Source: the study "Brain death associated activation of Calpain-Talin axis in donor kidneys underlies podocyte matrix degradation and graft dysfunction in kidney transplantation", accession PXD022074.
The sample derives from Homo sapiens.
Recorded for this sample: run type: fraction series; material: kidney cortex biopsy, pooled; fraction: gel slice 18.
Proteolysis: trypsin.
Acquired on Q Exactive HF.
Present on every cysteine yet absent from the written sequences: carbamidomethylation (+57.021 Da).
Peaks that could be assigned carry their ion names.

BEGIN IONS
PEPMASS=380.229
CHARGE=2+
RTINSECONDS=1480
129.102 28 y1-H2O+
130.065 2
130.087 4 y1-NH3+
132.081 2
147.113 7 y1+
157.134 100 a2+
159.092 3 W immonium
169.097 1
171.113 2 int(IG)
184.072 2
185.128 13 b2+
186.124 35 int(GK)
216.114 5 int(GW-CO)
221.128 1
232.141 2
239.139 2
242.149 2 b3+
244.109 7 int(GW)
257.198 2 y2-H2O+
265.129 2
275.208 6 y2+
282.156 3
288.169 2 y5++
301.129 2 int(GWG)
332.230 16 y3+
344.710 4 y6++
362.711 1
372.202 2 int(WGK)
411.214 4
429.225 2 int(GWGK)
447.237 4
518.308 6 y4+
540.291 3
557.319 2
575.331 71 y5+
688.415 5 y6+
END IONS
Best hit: AIGWGKK
Chance of being right: 99%
PTMs: none
Chemical formula: C36H58N10O8
Explained intensity: 92%
Bonds covered: 6 of 6
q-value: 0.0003
Organism: Homo sapiens
Observed mass: 758.443 Da